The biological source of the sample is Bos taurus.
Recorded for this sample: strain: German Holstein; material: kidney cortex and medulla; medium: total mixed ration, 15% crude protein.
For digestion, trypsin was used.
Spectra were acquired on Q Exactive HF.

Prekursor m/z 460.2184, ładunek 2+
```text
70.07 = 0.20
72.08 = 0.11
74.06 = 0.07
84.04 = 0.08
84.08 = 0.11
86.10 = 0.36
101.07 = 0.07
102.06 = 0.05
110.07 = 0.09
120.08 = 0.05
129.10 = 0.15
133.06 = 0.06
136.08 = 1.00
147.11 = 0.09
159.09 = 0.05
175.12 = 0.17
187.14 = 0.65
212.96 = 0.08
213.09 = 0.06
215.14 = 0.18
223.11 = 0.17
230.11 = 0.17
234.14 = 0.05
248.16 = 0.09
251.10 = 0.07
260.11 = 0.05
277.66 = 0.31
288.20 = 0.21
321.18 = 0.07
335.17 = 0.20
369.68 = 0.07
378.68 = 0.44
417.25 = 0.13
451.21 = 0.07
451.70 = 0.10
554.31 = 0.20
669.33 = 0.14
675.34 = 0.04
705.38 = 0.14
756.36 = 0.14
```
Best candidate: YSDHELR
Estimated probability: 99%
Next best: none in contention
Modified residues: none
Calculated monoisotopic mass: 918.4195 Da
Error: +2.9 ppm
Share of listed intensity explained: 61%
Bonds covered: 6 of 6
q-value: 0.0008
Organism: Bos taurus
Neutral mass: 918.422 Da
Residues the ladder does not order: none
Ion assignments:
m/z 136.08: Y immonium
m/z 378.68: y6++
m/z 86.10: L/I immonium
m/z 277.66: y4++
m/z 288.20: y2
m/z 554.31: y4
m/z 335.17: y5++
m/z 223.11: a2
m/z 175.12: y1
m/z 669.33: y5
m/z 756.36: y6
m/z 417.25: y3
m/z 451.70: prec-NH3++
m/z 110.07: H immonium
m/z 84.04: E-H2O immonium
m/z 451.21: prec-H2O++
m/z 251.10: b2
m/z 369.68: y6-H2O++
m/z 102.06: E immonium